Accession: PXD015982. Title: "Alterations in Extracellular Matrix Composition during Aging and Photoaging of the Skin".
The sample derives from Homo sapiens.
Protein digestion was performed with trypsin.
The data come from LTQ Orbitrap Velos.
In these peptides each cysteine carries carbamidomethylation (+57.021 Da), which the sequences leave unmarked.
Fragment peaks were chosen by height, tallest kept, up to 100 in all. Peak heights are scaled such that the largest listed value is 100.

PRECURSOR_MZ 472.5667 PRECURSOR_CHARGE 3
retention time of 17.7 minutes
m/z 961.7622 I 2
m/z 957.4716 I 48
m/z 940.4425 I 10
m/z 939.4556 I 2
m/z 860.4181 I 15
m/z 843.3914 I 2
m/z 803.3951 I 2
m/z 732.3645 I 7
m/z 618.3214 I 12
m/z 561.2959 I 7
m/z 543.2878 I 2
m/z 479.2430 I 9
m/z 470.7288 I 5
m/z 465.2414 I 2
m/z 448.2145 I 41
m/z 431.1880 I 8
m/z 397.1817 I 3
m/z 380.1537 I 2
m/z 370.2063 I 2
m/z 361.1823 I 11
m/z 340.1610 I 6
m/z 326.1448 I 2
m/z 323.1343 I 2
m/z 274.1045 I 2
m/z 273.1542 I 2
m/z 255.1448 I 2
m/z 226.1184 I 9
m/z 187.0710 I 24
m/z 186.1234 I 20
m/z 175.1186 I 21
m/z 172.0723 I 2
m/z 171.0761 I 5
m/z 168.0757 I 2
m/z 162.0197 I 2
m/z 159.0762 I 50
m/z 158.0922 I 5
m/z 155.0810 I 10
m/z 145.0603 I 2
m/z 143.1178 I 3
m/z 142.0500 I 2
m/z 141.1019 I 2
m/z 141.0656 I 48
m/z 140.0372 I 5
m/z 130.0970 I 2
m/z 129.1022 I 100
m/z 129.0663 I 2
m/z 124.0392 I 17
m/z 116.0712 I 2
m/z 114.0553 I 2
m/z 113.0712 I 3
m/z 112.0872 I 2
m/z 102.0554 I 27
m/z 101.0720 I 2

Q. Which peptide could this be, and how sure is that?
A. GESGKPGANGLSGER, probability 0.99

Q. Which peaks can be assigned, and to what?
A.
101.0720  internal-GA-CO
102.0554  imm(E)
112.0872  imm(R-NH3)
129.0663  internal-GA
145.0603  internal-SG
155.0810  internal-PG
158.0922  y(1)-NH3
159.0762  a(2)
172.0723  internal-NG
175.1186  y(1)
186.1234  internal-GK
187.0710  b(2)
226.1184  internal-PGA
255.1448  internal-SGK-H2O
273.1542  internal-SGK
274.1045  b(3)
340.1610  internal-PGAN
361.1823  y(3)
370.2063  internal-SGKP
397.1817  internal-PGANG
431.1880  y(4)-NH3
448.2145  y(4)
470.7288  y(10)-NH3^2
479.2430  y(10)^2
543.2878  y(11)^2
561.2959  y(5)
618.3214  y(6)
732.3645  y(7)
803.3951  y(8)
843.3914  y(9)-NH3
860.4181  y(9)
939.4556  y(10)-H2O
940.4425  y(10)-NH3
957.4716  y(10)